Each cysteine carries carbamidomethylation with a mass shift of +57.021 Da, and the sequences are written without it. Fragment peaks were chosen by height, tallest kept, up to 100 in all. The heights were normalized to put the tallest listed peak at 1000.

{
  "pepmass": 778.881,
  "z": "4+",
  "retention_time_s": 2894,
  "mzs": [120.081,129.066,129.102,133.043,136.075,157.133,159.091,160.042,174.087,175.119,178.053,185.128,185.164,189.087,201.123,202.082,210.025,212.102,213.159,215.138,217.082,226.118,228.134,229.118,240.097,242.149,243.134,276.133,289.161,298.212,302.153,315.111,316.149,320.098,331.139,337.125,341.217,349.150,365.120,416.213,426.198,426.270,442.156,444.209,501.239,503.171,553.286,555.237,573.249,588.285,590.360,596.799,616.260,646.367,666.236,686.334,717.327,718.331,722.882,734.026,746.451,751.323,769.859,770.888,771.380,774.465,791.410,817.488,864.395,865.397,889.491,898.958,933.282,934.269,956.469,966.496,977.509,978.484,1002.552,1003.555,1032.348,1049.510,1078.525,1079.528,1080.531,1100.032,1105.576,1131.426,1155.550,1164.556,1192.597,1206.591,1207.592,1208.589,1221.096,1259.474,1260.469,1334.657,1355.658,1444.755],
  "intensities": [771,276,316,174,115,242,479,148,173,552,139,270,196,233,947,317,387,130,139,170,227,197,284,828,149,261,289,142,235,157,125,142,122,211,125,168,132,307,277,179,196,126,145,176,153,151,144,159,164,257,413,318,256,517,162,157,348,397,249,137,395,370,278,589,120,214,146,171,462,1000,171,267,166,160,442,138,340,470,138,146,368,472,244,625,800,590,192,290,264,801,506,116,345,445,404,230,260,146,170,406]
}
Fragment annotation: 175.119 -> y1 | 590.360 -> y5 | 746.451 -> y7 | 817.488 -> y8 | 977.509 -> y9 | 1105.576 -> y10 | 1444.755 -> y13 | 722.882 -> y13²⁺ | 791.410 -> y14²⁺ | 898.958 -> y16²⁺ | 956.469 -> y17²⁺ | 1049.510 -> y18²⁺ | 1100.032 -> y19²⁺ | 1164.556 -> y20²⁺ | 1221.096 -> y21²⁺ | 1334.657 -> y24²⁺ | 229.118 -> b2 | 316.149 -> b3 | 1155.550 -> y20-H2O²⁺ | 201.123 -> a2 | 228.134 -> internal GGL | 341.217 -> internal GGLI | 133.043 -> Imm-C(cam) | 159.091 -> Imm-W
Peptide: VESEGGLIETWN[Deamidated]SQHPELQCAGVTVSKR, probability 0.98
Molecular formula: C132H210N38O47S | Backbone bonds with an ion: 17 of 27 | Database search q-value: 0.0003 | Precursor neutral mass: 3111.495 Da | Residues the ladder does not order: V1-E2, G5-L7, S13-Q14, P16-L18, G22-V23, T24-K27

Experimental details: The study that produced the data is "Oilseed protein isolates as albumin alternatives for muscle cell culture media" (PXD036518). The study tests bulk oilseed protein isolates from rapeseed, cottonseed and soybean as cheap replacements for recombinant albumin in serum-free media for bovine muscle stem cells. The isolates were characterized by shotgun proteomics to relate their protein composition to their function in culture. Sample details: organism: Glycine max; material: soybean protein isolate; extract: alkaline extraction, acid precipitation, soluble at pH 7.2, ultrafiltration 3 kDa. Proteins were cut into peptides with trypsin. Fragmentation: HCD; instrument: Orbitrap Exploris 480.